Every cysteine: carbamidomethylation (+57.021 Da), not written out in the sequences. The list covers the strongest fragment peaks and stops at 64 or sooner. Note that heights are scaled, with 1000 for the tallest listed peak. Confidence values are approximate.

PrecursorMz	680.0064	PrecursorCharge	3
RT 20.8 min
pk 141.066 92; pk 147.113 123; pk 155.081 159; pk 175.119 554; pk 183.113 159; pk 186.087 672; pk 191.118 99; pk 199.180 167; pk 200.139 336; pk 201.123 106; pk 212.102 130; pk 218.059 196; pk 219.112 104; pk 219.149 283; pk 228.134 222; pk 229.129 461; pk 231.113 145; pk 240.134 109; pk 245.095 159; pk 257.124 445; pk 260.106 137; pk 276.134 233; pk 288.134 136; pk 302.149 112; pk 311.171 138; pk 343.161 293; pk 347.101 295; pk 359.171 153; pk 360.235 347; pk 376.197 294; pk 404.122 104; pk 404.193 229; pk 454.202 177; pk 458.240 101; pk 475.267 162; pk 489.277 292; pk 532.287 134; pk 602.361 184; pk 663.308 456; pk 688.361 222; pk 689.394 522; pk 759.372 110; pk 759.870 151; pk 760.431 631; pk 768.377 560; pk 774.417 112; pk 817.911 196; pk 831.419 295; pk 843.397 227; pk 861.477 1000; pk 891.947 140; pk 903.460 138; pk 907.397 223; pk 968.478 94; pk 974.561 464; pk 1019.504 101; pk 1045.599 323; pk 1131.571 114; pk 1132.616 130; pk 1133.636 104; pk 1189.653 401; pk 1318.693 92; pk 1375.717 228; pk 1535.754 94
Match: GAGAFVCGEGSALTASIEGKR (firm, 99%)
Modifications: only the fixed ones
Elemental formula: C85H140N26O30S
Mass error: +1.2 ppm
Explained intensity: 65%
Cleavages seen: 16 of 20
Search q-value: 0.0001
Species: Acetivibrio thermocellus
Order taken from the database: G1-G3, G10-S11, G19-K20
Fragment assignments:
* 175.119 = y1
* 360.235 = y3
* 489.277 = y4
* 602.361 = y5
* 689.394 = y6
* 760.431 = y7
* 861.477 = y8
* 974.561 = y9
* 1045.599 = y10
* 1189.653 = y12
* 1318.693 = y13
* 1375.717 = y14
* 688.361 = y14 2+
* 1535.754 = y15
* 768.377 = y15 2+
* 817.911 = y16 2+
* 186.087 = b3
* 257.124 = b4
* 404.193 = b5
* 759.372 = y15-H2O 2+
* 759.870 = y15-NH3 2+
* 229.129 = a4
* 376.197 = a5
* 1019.504 = precursor 2+
* 183.113 = int. SI-H2O
* 191.118 = int. AF-CO
* 201.123 = int. SI
* 218.059 = int. CG
* 219.112 = int. AF
* 260.106 = int. VC
* 276.134 = int. GAF
* 347.101 = int. CGE
* 404.122 = int. CGEG

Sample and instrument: Sample details: organism: SEM1b microbial consortium (Ruminiclostridium thermocellum, Coprothermobacter proteolyticus, Methanothermobacter thermautotrophicus and others); material: cells from culture; medium: spruce cellulose medium; time: 18 h. Proteolysis: trypsin. The mass spectrometer used was Q Exactive, with HCD as the fragmentation method.